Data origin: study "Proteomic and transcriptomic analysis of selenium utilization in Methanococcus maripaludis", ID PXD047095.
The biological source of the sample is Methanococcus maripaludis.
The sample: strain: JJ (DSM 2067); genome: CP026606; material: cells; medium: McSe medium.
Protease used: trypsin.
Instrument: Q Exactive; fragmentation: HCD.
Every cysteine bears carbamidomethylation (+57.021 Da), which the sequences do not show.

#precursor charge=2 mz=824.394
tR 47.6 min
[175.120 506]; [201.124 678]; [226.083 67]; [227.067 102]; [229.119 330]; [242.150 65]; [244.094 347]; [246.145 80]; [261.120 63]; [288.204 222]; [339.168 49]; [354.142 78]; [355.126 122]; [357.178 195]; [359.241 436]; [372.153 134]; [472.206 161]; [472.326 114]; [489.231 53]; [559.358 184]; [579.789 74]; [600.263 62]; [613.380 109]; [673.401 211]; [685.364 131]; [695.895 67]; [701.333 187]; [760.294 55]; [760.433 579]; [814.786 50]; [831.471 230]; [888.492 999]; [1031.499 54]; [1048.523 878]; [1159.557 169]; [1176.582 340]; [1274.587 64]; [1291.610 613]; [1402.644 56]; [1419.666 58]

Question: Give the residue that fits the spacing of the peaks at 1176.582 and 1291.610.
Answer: Delta = 115.028; match: aspartate (D) (residue mass 115.027).

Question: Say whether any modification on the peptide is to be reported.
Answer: No, nothing to report.

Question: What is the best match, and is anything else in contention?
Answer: DLQDQCGASNSLAIR
P(correct): 0.99

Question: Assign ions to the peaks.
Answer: 175.12 -> y1 | 201.12 -> a2 | 229.12 -> b2 | 242.15 -> int LQ | 244.09 -> int QD | 288.20 -> y2 | 339.17 -> b3-H2O | 357.18 -> b3 | 359.24 -> y3 | 372.15 -> int QDQ | 472.21 -> b4 | 472.33 -> y4 | 559.36 -> y5 | 579.79 -> y11-H2O(2+) | 600.26 -> b5 | 673.40 -> y6 | 701.33 -> y13-H2O(2+) | 760.29 -> b6 | 760.43 -> y7 | 831.47 -> y8 | 888.49 -> y9 | 1031.50 -> y10-NH3 | 1048.52 -> y10 | 1159.56 -> y11-NH3 | 1176.58 -> y11 | 1274.59 -> y12-NH3 | 1291.61 -> y12 | 1402.64 -> y13-NH3 | 1419.67 -> y13

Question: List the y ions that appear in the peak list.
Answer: y1, y2, y3, y4, y5, y6, y7, y8, y9, y10, y11, y12 and y13.